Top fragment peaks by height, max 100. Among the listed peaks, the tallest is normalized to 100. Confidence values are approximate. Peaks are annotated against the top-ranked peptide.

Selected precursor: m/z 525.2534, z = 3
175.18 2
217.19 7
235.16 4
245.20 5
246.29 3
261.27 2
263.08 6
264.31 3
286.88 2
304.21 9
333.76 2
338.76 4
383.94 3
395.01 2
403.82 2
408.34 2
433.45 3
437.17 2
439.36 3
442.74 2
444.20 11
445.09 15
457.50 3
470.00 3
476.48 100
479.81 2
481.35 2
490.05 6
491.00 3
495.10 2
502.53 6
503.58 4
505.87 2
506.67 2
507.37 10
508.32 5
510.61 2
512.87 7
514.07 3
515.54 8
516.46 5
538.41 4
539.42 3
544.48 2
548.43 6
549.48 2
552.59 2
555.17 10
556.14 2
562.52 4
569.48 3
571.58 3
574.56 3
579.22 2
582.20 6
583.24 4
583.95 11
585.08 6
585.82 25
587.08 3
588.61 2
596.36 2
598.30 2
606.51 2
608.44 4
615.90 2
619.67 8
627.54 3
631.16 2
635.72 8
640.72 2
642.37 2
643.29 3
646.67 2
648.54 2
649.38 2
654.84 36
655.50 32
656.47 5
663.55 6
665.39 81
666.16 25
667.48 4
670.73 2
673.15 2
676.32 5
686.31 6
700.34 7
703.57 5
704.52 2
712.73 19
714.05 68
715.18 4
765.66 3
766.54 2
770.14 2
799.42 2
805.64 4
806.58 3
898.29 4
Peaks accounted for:
m/z 175.18: y1
m/z 245.20: b2
m/z 304.21: y2
m/z 444.20: y10^3
m/z 445.09: y7^2
m/z 476.48: y11^3
m/z 583.95: y9^2
m/z 635.72: b10^2
m/z 665.39: y10^2
m/z 676.32: y5
m/z 686.31: b5
m/z 714.05: y11^2
Ranked matches:
- FPYYDIVKDEER, 99%
PTMs: none | Precursor mass error: -4.9 ppm | Share of listed intensity explained: 43% | Backbone bonds with an ion: 7 of 11 | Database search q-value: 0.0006

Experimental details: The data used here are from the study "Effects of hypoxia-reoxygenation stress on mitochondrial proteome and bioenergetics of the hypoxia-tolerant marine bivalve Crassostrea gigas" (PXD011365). This sample is of Magallana gigas origin. Digestion enzyme: trypsin. The experiment used CID for fragmentation. Fragment masses are of low resolution, good to about 0.5 m/z.